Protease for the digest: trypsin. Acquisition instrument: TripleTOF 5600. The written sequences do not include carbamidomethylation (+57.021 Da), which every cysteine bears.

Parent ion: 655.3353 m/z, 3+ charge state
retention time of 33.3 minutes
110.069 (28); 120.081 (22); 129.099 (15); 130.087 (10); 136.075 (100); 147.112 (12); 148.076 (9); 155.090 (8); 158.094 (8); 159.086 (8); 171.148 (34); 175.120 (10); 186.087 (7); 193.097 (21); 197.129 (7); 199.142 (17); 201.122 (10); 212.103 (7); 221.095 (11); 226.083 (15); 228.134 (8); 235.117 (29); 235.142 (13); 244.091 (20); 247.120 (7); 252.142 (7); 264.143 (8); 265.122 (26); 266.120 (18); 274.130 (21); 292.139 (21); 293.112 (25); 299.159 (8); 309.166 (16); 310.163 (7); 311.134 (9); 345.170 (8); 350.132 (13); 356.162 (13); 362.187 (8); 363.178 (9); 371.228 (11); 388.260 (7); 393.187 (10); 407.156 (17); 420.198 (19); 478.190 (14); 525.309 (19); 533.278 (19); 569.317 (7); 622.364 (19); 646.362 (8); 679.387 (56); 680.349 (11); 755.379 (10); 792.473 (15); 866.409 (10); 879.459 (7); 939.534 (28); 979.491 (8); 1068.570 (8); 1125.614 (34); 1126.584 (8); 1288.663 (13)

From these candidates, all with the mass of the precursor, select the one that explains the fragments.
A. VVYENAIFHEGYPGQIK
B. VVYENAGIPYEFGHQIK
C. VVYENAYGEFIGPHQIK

VVYENAYGEFIGPHQIK, choice C. Ion matches (b and y): 5 for A, 6 for B and 12 for C.

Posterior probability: 99%
Identified fragments:
147.11	y1
388.26	y3
525.31	y4
622.36	y5
679.39	y6
792.47	y7
939.53	y8
1068.57	y9
1125.61	y10
1288.66	y11
680.35	y12^2+
199.14	b2
130.09	y1-17
371.23	y3-17
171.15	a2
158.09	internal NA-28
186.09	internal NA
226.08	internal EN-18
235.12	internal PH
244.09	internal EN
292.14	internal GPH
293.11	internal YE
350.13	internal YGE
363.18	internal PHQ
407.16	internal YEN
420.20	internal GPHQ
478.19	internal YENA
110.07	immonium H
120.08	immonium F
136.08	immonium Y